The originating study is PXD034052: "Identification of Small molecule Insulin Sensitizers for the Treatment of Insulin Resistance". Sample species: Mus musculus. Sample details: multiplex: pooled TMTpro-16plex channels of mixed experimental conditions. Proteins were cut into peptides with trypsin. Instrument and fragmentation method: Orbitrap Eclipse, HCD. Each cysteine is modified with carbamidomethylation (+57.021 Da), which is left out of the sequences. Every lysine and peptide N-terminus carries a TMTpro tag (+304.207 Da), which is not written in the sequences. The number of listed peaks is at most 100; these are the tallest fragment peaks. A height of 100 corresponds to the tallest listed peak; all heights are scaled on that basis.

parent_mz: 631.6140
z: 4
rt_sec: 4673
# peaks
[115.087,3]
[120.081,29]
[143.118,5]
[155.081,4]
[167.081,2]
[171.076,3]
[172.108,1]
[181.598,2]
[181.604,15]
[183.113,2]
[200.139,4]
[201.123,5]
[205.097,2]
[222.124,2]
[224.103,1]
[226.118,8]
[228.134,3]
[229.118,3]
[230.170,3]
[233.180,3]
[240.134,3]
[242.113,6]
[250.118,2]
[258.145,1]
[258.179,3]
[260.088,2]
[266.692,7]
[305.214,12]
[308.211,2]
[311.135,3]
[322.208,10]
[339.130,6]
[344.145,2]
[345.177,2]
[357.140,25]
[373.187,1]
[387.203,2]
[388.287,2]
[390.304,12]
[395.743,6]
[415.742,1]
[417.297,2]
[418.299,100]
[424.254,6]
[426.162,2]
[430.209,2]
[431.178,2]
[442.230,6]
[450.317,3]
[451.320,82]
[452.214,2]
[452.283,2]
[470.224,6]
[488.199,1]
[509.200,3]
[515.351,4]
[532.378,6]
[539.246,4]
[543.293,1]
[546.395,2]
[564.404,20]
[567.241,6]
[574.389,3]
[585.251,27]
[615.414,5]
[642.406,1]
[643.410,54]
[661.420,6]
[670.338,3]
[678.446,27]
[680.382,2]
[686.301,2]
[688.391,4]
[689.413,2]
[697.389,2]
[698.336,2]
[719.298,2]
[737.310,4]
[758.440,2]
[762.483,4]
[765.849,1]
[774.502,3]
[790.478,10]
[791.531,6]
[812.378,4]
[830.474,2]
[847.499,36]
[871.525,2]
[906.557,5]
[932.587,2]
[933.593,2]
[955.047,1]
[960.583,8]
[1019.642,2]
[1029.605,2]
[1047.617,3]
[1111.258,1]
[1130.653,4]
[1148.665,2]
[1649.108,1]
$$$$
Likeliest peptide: LPQFGISTPGSDLDINIK
How sure: 99%
Bonds covered: 14 of 17
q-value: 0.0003
From protein: AHNAK nucleoprotein (Ahnak, E9Q616)
Taxon: Mus musculus
Neutral mass: 2522.427 Da
Order not shown by the fragments: P9-D12
What each peak is: 120.081 [F immonium] | 155.081 [internal PG] | 183.113 [internal IS-H2O] | 200.139 [internal IN-CO] | 201.123 [internal IS] | 205.097 [internal FG] | 224.103 [internal PGS-H2O] | 226.118 [internal PQ] | 228.134 [internal IN] | 229.118 [internal DL] | 240.134 [internal GIS-H2O] | 242.113 [internal PGS] | 258.145 [internal GIS] | 260.088 [internal GSD] | 305.214 [tag ion] | 344.145 [internal DLD] | 357.140 [internal PGSD] | 373.187 [internal PQF] | 390.304 [a1] | 418.299 [b1] | 430.209 [internal PQFG] | 431.178 [internal SDLD] | 451.320 [y1] | 470.224 [internal PGSDL] | 515.351 [b2] | 543.293 [internal PQFGI] | 546.395 [y2-H2O] | 564.404 [y2] | 585.251 [internal PGSDLD] | 615.414 [a3] | 643.410 [b3] | 661.420 [y3-NH3] | 678.446 [y3] | 688.391 [y10++] | 762.483 [a4] | 774.502 [y4-NH3] | 790.478 [b4] | 791.531 [y4] | 830.474 [b5-NH3] | 847.499 [b5] | 906.557 [y5] | 932.587 [a6] | 960.583 [b6] | 1019.642 [y6] | 1029.605 [b7-H2O] | 1047.617 [b7] | 1130.653 [b8-H2O] | 1148.665 [b8]